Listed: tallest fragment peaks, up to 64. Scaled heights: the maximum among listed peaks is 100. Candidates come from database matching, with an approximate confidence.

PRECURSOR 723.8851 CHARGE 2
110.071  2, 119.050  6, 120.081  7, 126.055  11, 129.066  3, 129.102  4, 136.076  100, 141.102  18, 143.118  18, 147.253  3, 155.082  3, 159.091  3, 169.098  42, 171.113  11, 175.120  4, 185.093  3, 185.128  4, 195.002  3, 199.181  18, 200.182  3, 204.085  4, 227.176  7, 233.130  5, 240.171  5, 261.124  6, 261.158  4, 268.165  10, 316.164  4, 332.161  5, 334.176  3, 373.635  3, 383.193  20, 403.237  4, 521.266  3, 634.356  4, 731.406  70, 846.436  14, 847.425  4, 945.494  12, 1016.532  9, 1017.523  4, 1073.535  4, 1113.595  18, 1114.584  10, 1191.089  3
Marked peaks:
m/z 175.120: y1
m/z 521.266: y5
m/z 634.356: y6
m/z 731.406: y7
m/z 846.436: y8
m/z 945.494: y9
m/z 1016.532: y10
m/z 1113.595: y11
m/z 171.113: b2
m/z 334.176: b3
m/z 316.164: b3-H2O
m/z 143.118: a2
m/z 141.102: internal PA-CO
m/z 169.098: internal PA
m/z 185.128: internal LA
m/z 233.130: internal YP-CO
m/z 261.124: internal YP
m/z 268.165: internal PAV
m/z 332.161: internal YPA
m/z 383.193: internal PAVD
m/z 136.076: immonium Y
m/z 1017.523: y10 13C
m/z 1114.584: y11 13C
Likeliest peptide: GLYPAVDPLASTSR - 99%
Modifications: none | Monoisotopic mass: 1445.7514 Da | Share of listed intensity explained: 79% | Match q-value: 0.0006 | Precursor neutral mass: 1445.756 Da

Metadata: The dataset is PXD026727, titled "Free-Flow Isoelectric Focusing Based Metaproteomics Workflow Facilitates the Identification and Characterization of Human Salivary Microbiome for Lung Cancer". Protein digestion was performed with trypsin. MS2 spectra: HCD, acquired on Q Exactive Plus.